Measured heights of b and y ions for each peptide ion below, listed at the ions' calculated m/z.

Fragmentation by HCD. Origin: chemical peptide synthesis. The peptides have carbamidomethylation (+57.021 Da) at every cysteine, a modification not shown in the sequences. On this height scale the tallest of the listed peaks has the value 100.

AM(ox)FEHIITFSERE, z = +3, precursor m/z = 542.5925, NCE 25
mz:148.060 | ab:3 | label:y1
mz:219.080 | ab:23 | label:b2
mz:260.622 | ab:3 | label:y4^2+
mz:304.162 | ab:4 | label:y2
mz:316.628 | ab:10 | label:b5^2+
mz:334.156 | ab:15 | label:y5^2+
mz:366.148 | ab:3 | label:b3
mz:373.171 | ab:39 | label:b6^2+
mz:384.680 | ab:11 | label:y6^2+
mz:429.713 | ab:12 | label:b7^2+
mz:433.204 | ab:10 | label:y3
mz:441.222 | ab:3 | label:y7^2+
mz:480.236 | ab:17 | label:b8^2+
mz:495.191 | ab:1 | label:b4
mz:497.764 | ab:1 | label:y8^2+
mz:520.236 | ab:61 | label:y4
mz:553.771 | ab:1 | label:b9^2+
mz:566.293 | ab:20 | label:y9^2+
mz:597.287 | ab:1 | label:b10^2+
mz:630.815 | ab:10 | label:y10^2+
mz:632.250 | ab:31 | label:b5
mz:667.305 | ab:55 | label:y5
mz:704.349 | ab:95 | label:y11^2+
mz:739.858 | ab:1 | label:b12^2+
mz:745.334 | ab:36 | label:b6
mz:768.352 | ab:100 | label:y6
mz:777.867 | ab:17 | label:y12^2+
mz:858.418 | ab:13 | label:b7
mz:881.436 | ab:27 | label:y7
mz:959.466 | ab:8 | label:b8
mz:994.520 | ab:5 | label:y8
mz:1106.534 | ab:1 | label:b9
mz:1131.579 | ab:1 | label:y9

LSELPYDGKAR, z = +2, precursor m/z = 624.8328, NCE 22
mz:175.119 | ab:1 | label:y1
mz:201.123 | ab:8 | label:b2
mz:246.156 | ab:1 | label:y2
mz:330.166 | ab:39 | label:b3
mz:403.711 | ab:14 | label:y7^2+
mz:431.272 | ab:5 | label:y4
mz:443.250 | ab:27 | label:b4
mz:460.253 | ab:15 | label:y8^2+
mz:502.258 | ab:1 | label:b9^2+
mz:524.775 | ab:15 | label:y9^2+
mz:540.303 | ab:1 | label:b5
mz:568.291 | ab:17 | label:y10^2+
mz:703.366 | ab:1 | label:b6
mz:709.363 | ab:4 | label:y6
mz:806.416 | ab:100 | label:y7
mz:818.393 | ab:2 | label:b7
mz:875.415 | ab:1 | label:b8
mz:919.500 | ab:9 | label:y8
mz:1003.509 | ab:1 | label:b9
mz:1048.542 | ab:4 | label:y9
mz:1074.547 | ab:1 | label:b10
mz:1135.574 | ab:2 | label:y10

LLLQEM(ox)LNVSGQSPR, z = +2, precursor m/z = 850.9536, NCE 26
mz:175.119 | ab:4 | label:y1
mz:227.175 | ab:42 | label:b2
mz:272.172 | ab:29 | label:y2
mz:340.259 | ab:16 | label:b3
mz:359.204 | ab:39 | label:y3
mz:468.318 | ab:9 | label:b4
mz:487.262 | ab:6 | label:y4
mz:544.284 | ab:39 | label:y5
mz:597.361 | ab:13 | label:b5
mz:617.298 | ab:4 | label:y11^2+
mz:631.316 | ab:100 | label:y6
mz:681.328 | ab:28 | label:y12^2+
mz:730.384 | ab:31 | label:y7
mz:737.870 | ab:59 | label:y13^2+
mz:744.396 | ab:15 | label:b6
mz:794.412 | ab:6 | label:y14^2+
mz:844.427 | ab:65 | label:y8
mz:857.480 | ab:12 | label:b7
mz:957.511 | ab:39 | label:y9
mz:971.523 | ab:8 | label:b8
mz:1070.591 | ab:20 | label:b9
mz:1104.547 | ab:31 | label:y10
mz:1157.623 | ab:7 | label:b10
mz:1233.589 | ab:40 | label:y11
mz:1342.703 | ab:6 | label:b12
mz:1361.648 | ab:16 | label:y12
mz:1429.736 | ab:2 | label:b13
mz:1474.732 | ab:5 | label:y13

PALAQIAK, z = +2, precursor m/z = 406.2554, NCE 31
mz:147.113 | ab:32 | label:y1
mz:169.097 | ab:96 | label:b2
mz:218.150 | ab:34 | label:y2
mz:282.181 | ab:25 | label:b3
mz:322.211 | ab:1 | label:y6^2+
mz:331.234 | ab:24 | label:y3
mz:353.218 | ab:14 | label:b4
mz:459.293 | ab:13 | label:y4
mz:481.277 | ab:40 | label:b5
mz:530.330 | ab:51 | label:y5
mz:594.361 | ab:11 | label:b6
mz:643.414 | ab:91 | label:y6
mz:665.398 | ab:2 | label:b7
mz:714.451 | ab:100 | label:y7

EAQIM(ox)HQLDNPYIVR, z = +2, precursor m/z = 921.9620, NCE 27
mz:175.119 | ab:30 | label:y1
mz:201.087 | ab:3 | label:b2
mz:274.187 | ab:20 | label:y2
mz:329.146 | ab:42 | label:b3
mz:387.271 | ab:7 | label:y3
mz:442.230 | ab:13 | label:b4
mz:550.335 | ab:3 | label:y4
mz:589.265 | ab:11 | label:b5
mz:627.833 | ab:33 | label:y10^2+
mz:647.388 | ab:42 | label:y5
mz:701.351 | ab:34 | label:y11^2+
mz:757.893 | ab:31 | label:y12^2+
mz:761.430 | ab:100 | label:y6
mz:821.922 | ab:25 | label:y13^2+
mz:854.383 | ab:22 | label:b7
mz:857.441 | ab:22 | label:y14^2+
mz:876.457 | ab:41 | label:y7
mz:967.467 | ab:11 | label:b8
mz:989.541 | ab:57 | label:y8
mz:1082.494 | ab:43 | label:b9
mz:1117.600 | ab:57 | label:y9
mz:1196.536 | ab:17 | label:b10
mz:1254.659 | ab:64 | label:y10
mz:1401.694 | ab:25 | label:y11
mz:1514.778 | ab:10 | label:y12
mz:1569.737 | ab:8 | label:b13
mz:1668.805 | ab:9 | label:b14

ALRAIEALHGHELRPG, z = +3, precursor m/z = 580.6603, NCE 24
mz:173.092 | ab:100 | label:y2
mz:185.128 | ab:13 | label:b2
mz:354.693 | ab:10 | label:y6^2+
mz:383.204 | ab:21 | label:y7^2+
mz:442.277 | ab:26 | label:y4
mz:451.733 | ab:46 | label:y8^2+
mz:488.290 | ab:44 | label:b9^2+
mz:516.801 | ab:30 | label:b10^2+
mz:543.794 | ab:47 | label:y10^2+
mz:571.320 | ab:84 | label:y5
mz:585.331 | ab:20 | label:b11^2+
mz:649.852 | ab:33 | label:b12^2+
mz:654.393 | ab:13 | label:b6
mz:708.379 | ab:16 | label:y6
mz:765.400 | ab:43 | label:y7
mz:838.515 | ab:34 | label:b8